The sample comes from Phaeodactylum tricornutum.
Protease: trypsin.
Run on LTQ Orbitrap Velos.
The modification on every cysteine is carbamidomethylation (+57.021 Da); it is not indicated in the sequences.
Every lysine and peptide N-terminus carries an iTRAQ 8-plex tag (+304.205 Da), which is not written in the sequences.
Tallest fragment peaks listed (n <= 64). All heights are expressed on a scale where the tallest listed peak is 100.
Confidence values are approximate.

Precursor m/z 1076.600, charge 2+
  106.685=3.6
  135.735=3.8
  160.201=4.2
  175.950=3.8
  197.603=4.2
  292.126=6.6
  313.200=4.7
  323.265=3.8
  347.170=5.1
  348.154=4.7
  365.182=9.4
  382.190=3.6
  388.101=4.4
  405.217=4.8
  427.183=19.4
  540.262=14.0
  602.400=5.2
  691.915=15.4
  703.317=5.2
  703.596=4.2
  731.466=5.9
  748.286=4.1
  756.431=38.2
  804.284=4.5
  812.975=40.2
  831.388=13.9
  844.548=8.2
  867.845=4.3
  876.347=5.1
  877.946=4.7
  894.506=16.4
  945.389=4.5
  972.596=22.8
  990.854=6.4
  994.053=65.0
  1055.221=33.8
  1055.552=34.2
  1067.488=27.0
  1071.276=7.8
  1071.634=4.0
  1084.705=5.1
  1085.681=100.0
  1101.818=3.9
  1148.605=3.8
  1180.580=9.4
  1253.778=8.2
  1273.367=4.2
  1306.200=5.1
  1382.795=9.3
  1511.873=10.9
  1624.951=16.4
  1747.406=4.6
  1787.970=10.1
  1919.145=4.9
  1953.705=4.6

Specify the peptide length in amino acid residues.
16 residues in total.

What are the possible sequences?
ALLELQLPAEELYQAF - almost certain, 99%

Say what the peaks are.
  365.182 y3
  1067.488 y9
  1180.580 y10
  731.466 b4
  844.548 b5
  972.596 b6
  1085.681 b7
  1253.778 b9
  1382.795 b10
  1511.873 b11
  1624.951 b12
  347.170 y3-H2O
  348.154 y3-NH3
  427.183 int. PAEE

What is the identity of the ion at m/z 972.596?
That's b6 at m/z 972.596, in other words the first 6 residues (ALLELQ), charge 1+.

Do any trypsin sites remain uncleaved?
No.

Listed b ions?
b4, b5, b6, b7, b9, b10, b11 and b12.